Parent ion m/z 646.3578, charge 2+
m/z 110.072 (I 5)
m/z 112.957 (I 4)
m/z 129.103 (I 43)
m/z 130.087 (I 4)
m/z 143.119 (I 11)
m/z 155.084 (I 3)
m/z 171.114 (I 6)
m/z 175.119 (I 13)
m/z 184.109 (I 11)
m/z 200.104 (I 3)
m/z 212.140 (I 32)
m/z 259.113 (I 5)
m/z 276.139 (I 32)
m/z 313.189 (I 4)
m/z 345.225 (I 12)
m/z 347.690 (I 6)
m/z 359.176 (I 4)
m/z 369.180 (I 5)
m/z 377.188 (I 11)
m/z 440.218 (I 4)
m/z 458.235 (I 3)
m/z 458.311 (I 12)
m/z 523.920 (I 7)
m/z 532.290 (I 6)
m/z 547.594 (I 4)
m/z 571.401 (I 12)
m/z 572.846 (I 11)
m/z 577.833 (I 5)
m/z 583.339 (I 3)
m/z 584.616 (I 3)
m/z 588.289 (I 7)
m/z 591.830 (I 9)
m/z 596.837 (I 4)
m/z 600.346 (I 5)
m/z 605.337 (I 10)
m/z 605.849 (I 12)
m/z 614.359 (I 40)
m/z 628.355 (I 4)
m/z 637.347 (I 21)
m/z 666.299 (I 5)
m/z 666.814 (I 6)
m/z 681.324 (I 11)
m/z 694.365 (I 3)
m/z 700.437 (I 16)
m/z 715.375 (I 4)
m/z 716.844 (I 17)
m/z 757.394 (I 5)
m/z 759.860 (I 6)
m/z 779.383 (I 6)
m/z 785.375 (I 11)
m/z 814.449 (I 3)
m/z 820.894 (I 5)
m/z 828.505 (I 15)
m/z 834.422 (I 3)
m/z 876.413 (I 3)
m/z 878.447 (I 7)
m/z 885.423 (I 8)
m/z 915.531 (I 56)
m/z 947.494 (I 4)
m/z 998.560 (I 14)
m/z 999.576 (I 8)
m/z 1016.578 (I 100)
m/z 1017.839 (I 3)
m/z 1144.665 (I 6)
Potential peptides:
1. M[Oxidation]KTSQEIIGLR [confident]
Modified residues: oxidation on M1
Elemental formula: C54H98N16O18S
Protein: PRC-barrel domain protein (DEACI_1394, A0A8S0XBC6)
Location: 1-11
Organism: Acididesulfobacillus acetoxydans
Precursor neutral mass: 1290.701 Da
Residues the ladder does not order: G9-L10
Identified fragments:
143.119,IG-28 internal
171.114,IG internal
175.119,y1
212.140,b2-64
259.113,b2-17
276.139,b2
313.189,b3-64
345.225,y3
359.176,b3-18
377.188,b3
458.311,y4
571.401,y5
572.846,y10^2
614.359,p-64^2
637.347,p-18^2
700.437,y6
828.505,y7
915.531,y8
947.494,b8
998.560,y9-18
1016.578,y9
1144.665,y10

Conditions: The sample material stems from Acididesulfobacillus acetoxydans. Sample details: strain: DSM 29876; material: cells; medium: anoxic basal medium with glycerol and yeast extract; time: mid-exponential phase; treatment: nitrate as electron acceptor (20 mM nitrate). The sample was digested using trypsin. The instrument in this experiment was Orbitrap Exploris 480; ions were fragmented by HCD.